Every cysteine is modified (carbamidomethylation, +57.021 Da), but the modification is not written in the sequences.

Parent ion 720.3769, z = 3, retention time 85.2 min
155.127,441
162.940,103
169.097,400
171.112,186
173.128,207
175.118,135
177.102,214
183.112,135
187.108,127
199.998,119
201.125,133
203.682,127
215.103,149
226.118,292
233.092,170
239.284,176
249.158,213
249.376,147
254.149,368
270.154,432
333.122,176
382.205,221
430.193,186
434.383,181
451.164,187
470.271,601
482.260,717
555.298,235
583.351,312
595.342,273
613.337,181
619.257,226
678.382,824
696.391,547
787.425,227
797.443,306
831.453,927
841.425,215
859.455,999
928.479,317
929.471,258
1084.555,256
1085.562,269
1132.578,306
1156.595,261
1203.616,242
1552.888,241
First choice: VR[Label:13C(6)15N(4)]TDITYPAGFMDVISIDK[Label:13C(6)15N(2)] [firm]
Modified residues: a heavy SILAC label on R2 and a heavy SILAC label on K19
Chemical formula: C84[13C]12H153N17[15N]6O30S
Precursor mass error: -0.5 ppm
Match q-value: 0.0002
Protein: Small ribosomal subunit protein eS4, X isoform (RPS4X, P62701)
Organism: Homo sapiens
Measured neutral mass: 2158.109 Da
Peak annotations: y1 155.13, int PA 169.10, int IS-CO 173.13, int IS-H2O 183.11, int DV-CO 187.11, int IS 201.13, int DV 215.10, int PAG 226.12, b2-NH3 249.16, y2 270.15, int GFMD 451.16, y4 470.27, b4 482.26, y5 583.35, b5 595.34, int PAGFMD 619.26, b6-H2O 678.38, b6 696.39, y7 797.44, a7 831.45, b7 859.46, y8 928.48, b10 1084.56, b10+i 1085.56, y10 1132.58, y11 1203.62

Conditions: The specimen is from Homo sapiens. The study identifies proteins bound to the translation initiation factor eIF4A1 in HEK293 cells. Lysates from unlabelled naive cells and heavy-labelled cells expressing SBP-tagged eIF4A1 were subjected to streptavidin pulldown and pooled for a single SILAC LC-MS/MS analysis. Recorded for this sample: strain: HEK293; material: cells; extract: streptavidin pulldown; silac mix: light naive cells vs heavy SBP-tagged eIF4A1-expressing cells. Proteins were digested with trypsin. The peptides were measured on Q Exactive.